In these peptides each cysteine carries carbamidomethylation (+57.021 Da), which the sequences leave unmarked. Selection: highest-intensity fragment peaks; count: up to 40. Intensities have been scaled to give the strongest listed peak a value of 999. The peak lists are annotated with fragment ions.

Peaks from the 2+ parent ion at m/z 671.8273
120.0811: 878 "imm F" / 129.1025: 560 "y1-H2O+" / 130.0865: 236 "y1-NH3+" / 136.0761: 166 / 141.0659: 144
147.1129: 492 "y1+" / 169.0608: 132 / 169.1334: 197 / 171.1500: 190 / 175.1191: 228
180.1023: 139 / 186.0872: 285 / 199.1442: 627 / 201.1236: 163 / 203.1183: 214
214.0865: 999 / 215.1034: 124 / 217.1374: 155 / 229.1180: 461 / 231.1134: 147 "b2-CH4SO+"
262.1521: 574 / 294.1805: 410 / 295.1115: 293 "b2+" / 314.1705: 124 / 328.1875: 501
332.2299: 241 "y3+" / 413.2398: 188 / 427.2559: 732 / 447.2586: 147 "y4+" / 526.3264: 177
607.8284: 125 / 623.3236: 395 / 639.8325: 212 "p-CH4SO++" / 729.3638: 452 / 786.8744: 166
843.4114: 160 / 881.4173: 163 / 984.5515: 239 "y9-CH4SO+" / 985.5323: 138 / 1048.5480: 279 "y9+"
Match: FM(ox)NNLM(ox)IDGKK (fairly confident, 90%)
Modified residues: oxidation on M2 and oxidation on M6
Formula: C57H95N15O18S2
Precursor error: -1.5 ppm
Intensity explained: 30%
Backbone bonds with an ion: 4 of 10
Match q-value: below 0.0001
Source protein: Small ribosomal subunit protein uS7 (rpsG, A1B022)
Residues: 26-36
Species: Paracoccus denitrificans
Measured neutral mass: 1341.640 Da

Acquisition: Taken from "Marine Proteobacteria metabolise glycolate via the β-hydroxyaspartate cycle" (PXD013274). Source species: Paracoccus denitrificans PD1222. Sample details: strain: PD1222; material: cells; time: mid-exponential phase; extract: SDS lysate, tryptic peptides (SP3). Digestion was done with trypsin. MS instrument: Q Exactive.